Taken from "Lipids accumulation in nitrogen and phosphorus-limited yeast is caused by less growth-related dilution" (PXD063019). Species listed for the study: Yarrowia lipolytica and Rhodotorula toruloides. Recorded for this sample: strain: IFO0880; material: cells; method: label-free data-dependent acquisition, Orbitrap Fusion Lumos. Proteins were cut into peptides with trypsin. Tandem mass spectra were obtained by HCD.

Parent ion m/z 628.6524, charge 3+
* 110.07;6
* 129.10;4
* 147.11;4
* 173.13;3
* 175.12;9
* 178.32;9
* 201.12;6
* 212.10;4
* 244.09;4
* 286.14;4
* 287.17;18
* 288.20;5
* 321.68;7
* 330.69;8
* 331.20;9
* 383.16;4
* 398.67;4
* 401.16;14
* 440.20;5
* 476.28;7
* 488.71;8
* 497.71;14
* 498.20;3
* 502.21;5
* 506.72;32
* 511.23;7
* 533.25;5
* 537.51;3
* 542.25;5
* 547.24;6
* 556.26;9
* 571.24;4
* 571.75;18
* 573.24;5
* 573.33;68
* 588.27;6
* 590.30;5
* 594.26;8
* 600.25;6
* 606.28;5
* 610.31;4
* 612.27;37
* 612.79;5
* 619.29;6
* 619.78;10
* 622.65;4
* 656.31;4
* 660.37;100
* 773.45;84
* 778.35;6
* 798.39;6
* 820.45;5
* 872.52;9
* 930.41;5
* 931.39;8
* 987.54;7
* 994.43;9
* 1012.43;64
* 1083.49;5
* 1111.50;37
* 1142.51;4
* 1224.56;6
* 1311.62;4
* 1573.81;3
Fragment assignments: {"y1 +R": 175.12, "y4 +TTV": 476.28, "y5 +P": 573.33, "y5^2": 287.17, "y6 +S": 660.37, "y6^2": 330.69, "y7 +L": 773.45, "y8 +V": 872.52, "y9 +D": 987.54, "b4": 383.16, "b5 +Q": 511.23, "b6 +T": 612.27, "b8^2 +PS": 398.67, "b10 +TD": 1012.43, "b10^2": 506.72, "b11 +V": 1111.50, "b11^2": 556.26, "b12 +L": 1224.56, "b12^2": 612.79, "b13 +S": 1311.62, "b13^2": 656.31, "y6-H2O^2": 321.68, "b6-H2O": 594.26, "b8-H2O": 778.35, "b9-H2O^2": 440.20, "b10-H2O": 994.43, "b10-H2O^2": 497.71, "b10-NH3^2": 498.20, "b11-H2O^2": 547.24, "precursor-H2O^3": 622.65, "internal-LS-CO": 173.13, "internal-LS": 201.12, "internal-TPS": 286.14, "internal-PSTD": 401.16, "imm H": 110.07}
Shortlist: {"SSHAQTPSTDVLSPTTVR": 0.99}
Modifications: none | Formula: C78H130N24O30 | Calculated mass: 1882.9385 Da | Precursor error: -1.6 ppm | Share of listed intensity explained: 78% | Bond coverage: 11 of 17 | Neutral mass: 1882.935 Da | Stretches of unproven order: S1-A4, P7-S8, T15-V17